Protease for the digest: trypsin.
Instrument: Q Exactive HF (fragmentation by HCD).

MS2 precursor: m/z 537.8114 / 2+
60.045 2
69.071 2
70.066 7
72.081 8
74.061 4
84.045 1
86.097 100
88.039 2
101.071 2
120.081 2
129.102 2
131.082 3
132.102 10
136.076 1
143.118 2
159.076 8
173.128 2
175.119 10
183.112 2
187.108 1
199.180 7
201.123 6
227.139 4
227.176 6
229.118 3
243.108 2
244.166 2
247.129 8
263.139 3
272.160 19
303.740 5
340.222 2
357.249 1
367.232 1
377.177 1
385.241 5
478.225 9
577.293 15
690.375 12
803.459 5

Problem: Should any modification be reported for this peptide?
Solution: Modifications to report: none.

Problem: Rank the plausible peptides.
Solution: TGILLVTSDR
Match confidence: 99%

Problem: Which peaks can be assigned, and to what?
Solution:
imm S 60.045
imm V 72.081
a1 74.061
imm L/I 86.097
imm D 88.039
a2 131.082
b2 159.076
int VT-CO 173.128
y1 175.119
int VT-H2O 183.112
int IL-CO 199.180
int VT 201.123
int IL 227.176
a3 244.166
b3 272.160
a4 357.249
b4-H2O 367.232
y3 377.177
b4 385.241
y4 478.225
y5 577.293
y6 690.375
y7 803.459